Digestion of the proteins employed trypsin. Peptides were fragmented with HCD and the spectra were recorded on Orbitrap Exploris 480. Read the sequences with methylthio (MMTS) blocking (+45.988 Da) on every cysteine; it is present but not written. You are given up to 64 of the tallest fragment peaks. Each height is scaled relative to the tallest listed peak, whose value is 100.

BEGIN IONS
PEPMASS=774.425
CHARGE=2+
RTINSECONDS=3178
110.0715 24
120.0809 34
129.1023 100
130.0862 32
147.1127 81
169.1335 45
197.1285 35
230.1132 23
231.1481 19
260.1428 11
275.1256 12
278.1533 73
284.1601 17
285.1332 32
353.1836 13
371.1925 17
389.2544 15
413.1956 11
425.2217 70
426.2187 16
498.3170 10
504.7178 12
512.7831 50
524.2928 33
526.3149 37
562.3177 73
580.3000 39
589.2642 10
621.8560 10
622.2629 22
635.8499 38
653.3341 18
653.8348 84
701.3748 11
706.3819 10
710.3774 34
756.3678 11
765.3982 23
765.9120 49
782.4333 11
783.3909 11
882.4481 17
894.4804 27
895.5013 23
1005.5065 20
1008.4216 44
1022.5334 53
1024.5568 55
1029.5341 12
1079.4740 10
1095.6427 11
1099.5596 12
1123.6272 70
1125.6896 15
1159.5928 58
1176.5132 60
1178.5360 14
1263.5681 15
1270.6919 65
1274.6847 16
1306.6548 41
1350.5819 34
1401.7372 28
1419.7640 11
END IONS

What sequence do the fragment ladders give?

Converting the precursor at m/z 774.425 (2+) to neutral mass gives 1546.835 Da.

Here is the y series, read from the C-terminus and starting from water plus a proton (19.018):
y1 147.1127: +128.0949 = K
y2 278.1533: +131.0406 = M
y3 425.2217: +147.0684 = F
y4 524.2928: +99.0711 = V
y5 653.3341: +129.0413 = E
y7 894.4804: +241.1463 = a gap, perhaps L/I + Q
y8 1022.5334: +128.0530 = Q
y9 1159.5928: +137.0594 = H
y10 1306.6548: +147.0620 = F
Gap from the last y ion to MH+: 241.19 = a gap, perhaps K + L/I

Series: b; read from: N-terminus; start: a proton (1.007):
b 389.2544: +388.2471 = a gap (residues unknown)
b 526.3149: +137.0605 = H
b 782.4333: +256.1184 = tentatively Q + Q
b 1024.5568: +242.1235 = a gap, perhaps E + L/I, or K + N
b 1123.6272: +99.0704 = V
b 1270.6919: +147.0647 = F
b 1401.7372: +131.0453 = M
From the last b ion to the whole peptide (MH+ - H2O): 128.09 = K

Joining the ladders at b 782.4333 and y 894.4804: 128.06 = Q
Joining the ladders at b 782.4333 and y 653.3341: 113.08 = L/I

Sequence with mass gaps: [241.19 Da]FHQQLEVFMK. Each L may be isoleucine.

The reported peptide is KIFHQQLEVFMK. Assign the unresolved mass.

KI weighs 241.179, for the gap of 241.19.
Total: 1546.833 Da calculated, 1546.835 Da from the precursor.

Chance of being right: 99%
Peak labels: imm(H) (110.0715) | imm(F) (120.0809) | y1-H2O+ (129.1023) | y1-NH3+ (130.0862) | y1+ (147.1127) | y2-H2O+ (260.1428) | y2+ (278.1533) | int. FH (285.1332) | int. QLE-H2O (353.1836) | int. QLE (371.1925) | b3+ (389.2544) | int. FHQ (413.1956) | y3+ (425.2217) | a4+ (498.3170) | b8++ (512.7831) | y4+ (524.2928) | b4+ (526.3149) | b9++ (562.3177) | y9++ (580.3000) | b10++ (635.8499) | y5+ (653.3341) | y10++ (653.8348) | b11++ (701.3748) | y11++ (710.3774) | b6-NH3+ (765.3982) | prec-NH3++ (765.9120) | b6+ (782.4333) | y7+ (894.4804) | y8-NH3+ (1005.5065) | y8+ (1022.5334) | b8+ (1024.5568) | b9+ (1123.6272) | y9+ (1159.5928) | b10+ (1270.6919) | y10+ (1306.6548) | b11+ (1401.7372)